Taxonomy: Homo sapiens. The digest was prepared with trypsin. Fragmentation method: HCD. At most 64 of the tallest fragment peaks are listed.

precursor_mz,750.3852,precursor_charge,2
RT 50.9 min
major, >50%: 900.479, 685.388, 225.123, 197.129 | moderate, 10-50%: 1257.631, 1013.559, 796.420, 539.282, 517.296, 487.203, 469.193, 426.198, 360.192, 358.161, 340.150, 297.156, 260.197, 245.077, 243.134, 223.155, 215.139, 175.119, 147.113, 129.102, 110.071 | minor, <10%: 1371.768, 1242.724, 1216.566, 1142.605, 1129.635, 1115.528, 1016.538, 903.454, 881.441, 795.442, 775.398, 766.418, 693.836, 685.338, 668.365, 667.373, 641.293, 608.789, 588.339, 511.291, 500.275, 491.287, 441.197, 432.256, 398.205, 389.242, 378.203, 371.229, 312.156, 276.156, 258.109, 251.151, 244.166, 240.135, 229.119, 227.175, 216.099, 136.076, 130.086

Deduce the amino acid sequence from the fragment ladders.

The precursor ion (m/z 750.3852, charge 2+) has a neutral mass of 1498.756 Da.

y ladder as read from the C-terminus, with water plus a proton (19.018) as the base:
y1 147.113: +128.095 = K
y2 260.197: +113.084 = L/I
y3 389.242: +129.045 = E
y4 517.296: +128.054 = Q
y5 588.339: +71.043 = A
y6 685.388: +97.049 = P
y8 900.479: +215.091 = a gap consistent with N + T, or Q + S
y9 1013.559: +113.080 = L/I
y10 1142.605: +129.046 = E
y11 1257.631: +115.026 = D
Between the last y ion and the whole peptide (MH+): 242.13 = a gap consistent with E + L/I, or K + N

We read the b series from the N-terminus, starting from a proton (1.007):
b2 243.134: +242.127 = a gap consistent with E + L/I, or K + N
b3 358.161: +115.027 = D
b4 487.203: +129.042 = E

Putting the steps together: <gap 242.127>DEL<gap 215.091>PAQELK. This is not a full sequence. Each L may be isoleucine.

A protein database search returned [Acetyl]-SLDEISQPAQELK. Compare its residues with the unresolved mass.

242.127 = [Acetyl]-SL (calculated 242.127)
215.091 = SQ (calculated 215.091)
Calculated mass 1498.752 Da; observed 1498.756 Da.

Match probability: 99%
Peaks accounted for: y6 (685.388); y8 (900.479); b2-18 (225.123); b3-18 (340.150); int(DE) (245.077); a2 (215.139); b4-18 (469.193); int(PAQE) (426.198); b3 (358.161); y11 (1257.631); b4 (487.203); int(QPA) (297.156); y2 (260.197); y1-18 (129.102); b2 (243.134); int(PAQEL) (539.282); y7-17 (796.420); y9 (1013.559); y1 (147.113); y4 (517.296); y3-18 (371.229); y10 (1142.605); int(QE) (258.109); int(LD) (229.119); y1-17 (130.086); y4-17 (500.275); y3 (389.242); y5 (588.339); y7-18 (795.442); int(SQ) (216.099); y6-18 (667.373); y6-17 (668.365)